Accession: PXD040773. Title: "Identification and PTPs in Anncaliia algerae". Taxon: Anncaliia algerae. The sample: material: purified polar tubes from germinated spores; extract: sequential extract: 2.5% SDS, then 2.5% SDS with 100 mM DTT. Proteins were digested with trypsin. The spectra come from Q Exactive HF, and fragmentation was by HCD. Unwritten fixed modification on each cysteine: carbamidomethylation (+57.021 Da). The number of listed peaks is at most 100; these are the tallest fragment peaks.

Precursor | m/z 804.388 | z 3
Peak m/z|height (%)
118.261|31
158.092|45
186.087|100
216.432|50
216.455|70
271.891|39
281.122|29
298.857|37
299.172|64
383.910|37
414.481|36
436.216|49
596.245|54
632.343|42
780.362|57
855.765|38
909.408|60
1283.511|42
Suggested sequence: NAITGLEVLDFNNTEALCSSSR (0.90)
Modified residues: only the fixed ones
Formula: C100H163N29O38S
Theoretical neutral mass: 2410.1435 Da
Explained intensity: 49%
Source protein: Uncharacterized protein (H312_01885, A0A059F0T1)
Residues: 18-39
Species: Anncaliia algerae
Neutral mass: 2410.142 Da
Annotation: 186.087 is b_2 | 299.172 is b_3 | 909.408 is y_8 | 780.362 is y_7 | 596.245 is y_5 | 436.216 is y_4 | 158.092 is a_2